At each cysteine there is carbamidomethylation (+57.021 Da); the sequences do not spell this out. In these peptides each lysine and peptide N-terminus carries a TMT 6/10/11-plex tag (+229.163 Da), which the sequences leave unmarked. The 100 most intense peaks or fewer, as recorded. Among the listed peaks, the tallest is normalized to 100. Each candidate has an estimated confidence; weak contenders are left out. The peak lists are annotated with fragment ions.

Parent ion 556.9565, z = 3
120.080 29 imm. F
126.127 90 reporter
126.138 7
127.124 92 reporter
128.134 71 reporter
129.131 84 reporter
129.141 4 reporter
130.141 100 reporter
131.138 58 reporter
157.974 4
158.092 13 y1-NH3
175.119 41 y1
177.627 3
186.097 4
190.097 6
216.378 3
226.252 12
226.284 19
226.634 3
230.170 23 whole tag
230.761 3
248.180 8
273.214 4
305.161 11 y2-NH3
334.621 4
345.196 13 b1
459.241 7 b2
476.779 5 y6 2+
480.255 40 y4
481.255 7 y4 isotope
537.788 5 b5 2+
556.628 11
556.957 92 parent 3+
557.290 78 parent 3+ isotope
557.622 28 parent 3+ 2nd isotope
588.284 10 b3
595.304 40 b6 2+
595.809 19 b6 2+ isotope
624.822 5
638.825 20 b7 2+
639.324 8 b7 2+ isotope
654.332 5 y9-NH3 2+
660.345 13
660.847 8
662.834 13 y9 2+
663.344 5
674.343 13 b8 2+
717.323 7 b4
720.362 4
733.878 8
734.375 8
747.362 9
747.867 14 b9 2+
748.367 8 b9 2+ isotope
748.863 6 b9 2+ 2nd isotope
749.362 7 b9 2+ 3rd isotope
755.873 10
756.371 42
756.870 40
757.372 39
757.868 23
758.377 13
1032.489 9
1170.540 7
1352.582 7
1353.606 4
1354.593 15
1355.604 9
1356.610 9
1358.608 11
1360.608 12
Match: DNEEKDSAFR (confidence 0.99)
Precursor error: -2.6 ppm
Explained intensity: 73%
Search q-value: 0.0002
Neutral mass: 1667.848 Da
Order taken from the database: none

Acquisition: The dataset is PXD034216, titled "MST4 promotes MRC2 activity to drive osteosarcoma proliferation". Sample source (organism): Homo sapiens. Sample details: strain: SaOS-2; material: osteosarcoma cells; tmt mix: MST4 overexpression and empty vector control, three replicates each. Digestion enzyme: trypsin. The mass spectrometer used was Orbitrap Fusion, with HCD as the fragmentation method.